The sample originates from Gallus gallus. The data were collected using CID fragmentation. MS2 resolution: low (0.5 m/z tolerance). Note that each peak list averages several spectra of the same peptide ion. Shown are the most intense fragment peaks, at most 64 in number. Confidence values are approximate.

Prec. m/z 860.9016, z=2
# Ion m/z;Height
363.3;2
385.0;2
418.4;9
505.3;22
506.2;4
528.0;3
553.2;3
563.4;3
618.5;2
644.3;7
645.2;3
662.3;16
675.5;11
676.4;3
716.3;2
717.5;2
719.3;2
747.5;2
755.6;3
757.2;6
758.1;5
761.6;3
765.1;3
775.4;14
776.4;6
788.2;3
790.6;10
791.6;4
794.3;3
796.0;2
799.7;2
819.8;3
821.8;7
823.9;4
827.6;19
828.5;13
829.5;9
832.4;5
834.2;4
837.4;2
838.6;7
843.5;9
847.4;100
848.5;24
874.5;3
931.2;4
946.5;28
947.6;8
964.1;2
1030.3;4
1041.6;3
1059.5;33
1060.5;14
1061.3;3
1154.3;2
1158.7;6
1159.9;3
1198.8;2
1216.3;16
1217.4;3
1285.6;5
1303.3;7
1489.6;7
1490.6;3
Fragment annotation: 418.4 y3; 505.3 y4; 618.5 y5; 675.5 y6; 790.6 y7; 847.4 y8; 946.5 y9; 1059.5 y10; 1158.7 y11; 363.3 b3; 563.4 b5; 662.3 b6; 775.4 b7; 874.5 b8; 1216.3 b12; 1489.6 b14; 1041.6 y10-H2O; 644.3 b6-H2O; 1285.6 b13-H2O; 747.5 a7; 506.2 y4 isotope; 645.2 b6-H2O isotope; 676.4 y6 isotope; 776.4 b7 isotope; 791.6 y7 isotope; 848.5 y8 isotope; 947.6 y9 isotope; 1060.5 y10 isotope; 1217.4 b12 isotope; 1490.6 b14 isotope
Best candidate: C[Carbamidomethyl]SDEAVLVGDGLSWGR
ID confidence: 99%
Other candidates: none in contention
Calculated mass: 1719.7886 Da